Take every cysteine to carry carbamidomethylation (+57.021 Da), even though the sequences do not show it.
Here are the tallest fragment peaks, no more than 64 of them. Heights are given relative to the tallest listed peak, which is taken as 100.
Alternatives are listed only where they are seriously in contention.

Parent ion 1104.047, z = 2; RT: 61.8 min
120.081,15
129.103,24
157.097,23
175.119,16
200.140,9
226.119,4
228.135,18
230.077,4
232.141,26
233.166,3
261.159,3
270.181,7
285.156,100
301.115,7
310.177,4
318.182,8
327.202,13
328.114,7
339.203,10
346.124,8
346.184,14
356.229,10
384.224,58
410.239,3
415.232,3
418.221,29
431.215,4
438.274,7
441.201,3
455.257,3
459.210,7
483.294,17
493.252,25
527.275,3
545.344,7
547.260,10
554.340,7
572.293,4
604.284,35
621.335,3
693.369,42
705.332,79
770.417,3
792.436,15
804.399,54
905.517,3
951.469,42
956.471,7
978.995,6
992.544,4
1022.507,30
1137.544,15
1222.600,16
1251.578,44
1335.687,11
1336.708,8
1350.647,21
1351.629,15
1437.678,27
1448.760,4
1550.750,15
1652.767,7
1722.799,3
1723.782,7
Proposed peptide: VQVVACLSVNDAFVTGEWGR, probability 99%
Theoretical neutral mass: 2206.0841 Da | Bond coverage: 16 of 19 | Taxon: Homo sapiens | Neutral mass: 2206.079 Da
Assignments: 705.332 -> y6; 804.399 -> y7; 1251.578 -> y11; 951.469 -> y8; 604.284 -> y5; 1022.507 -> y9; 418.221 -> y3; 1437.678 -> y13; 232.141 -> y2; 1350.647 -> y12; 228.135 -> b2; 175.119 -> y1; 1137.544 -> y10; 1550.750 -> y14; 120.081 -> Imm-F; 327.202 -> b3; 547.260 -> y4; 200.140 -> a2; 318.182 -> int AFV; 270.181 -> int VVA; 301.115 -> int NDA; 310.177 -> b3-NH3; 230.077 -> int ND; 770.417 -> b7

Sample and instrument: The sample originates from Homo sapiens. Note that fragmentation was by HCD.